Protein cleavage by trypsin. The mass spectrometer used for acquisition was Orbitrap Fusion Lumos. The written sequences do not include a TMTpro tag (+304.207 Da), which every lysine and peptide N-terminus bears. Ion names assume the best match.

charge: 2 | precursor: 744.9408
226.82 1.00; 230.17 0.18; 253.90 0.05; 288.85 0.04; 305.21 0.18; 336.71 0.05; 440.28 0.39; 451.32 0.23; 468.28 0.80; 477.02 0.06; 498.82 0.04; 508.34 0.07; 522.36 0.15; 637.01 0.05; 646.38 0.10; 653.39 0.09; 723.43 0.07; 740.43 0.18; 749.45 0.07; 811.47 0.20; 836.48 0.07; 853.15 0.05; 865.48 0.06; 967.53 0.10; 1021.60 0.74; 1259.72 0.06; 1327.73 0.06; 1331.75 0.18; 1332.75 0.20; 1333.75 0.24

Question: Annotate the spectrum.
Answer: y1 +K (451.32), y2 +A (522.36), y3 +M (653.39), y4 +S (740.43), y5 +A (811.47), y7 +PI (1021.60), b1 +Y (468.28), b4 +PIA (749.45), b5 +S (836.48), b6 +M (967.53), a1 (440.28), whole tag (305.21)

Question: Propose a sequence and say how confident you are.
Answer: YPIASMAK - near certain, 99%

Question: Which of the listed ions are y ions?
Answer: y1, y2, y3, y4, y5 and y7.

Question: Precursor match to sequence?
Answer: Calc. m/z 744.9406, error +0.2 ppm.

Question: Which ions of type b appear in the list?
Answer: b1, b4, b5 and b6.

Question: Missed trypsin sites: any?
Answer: No.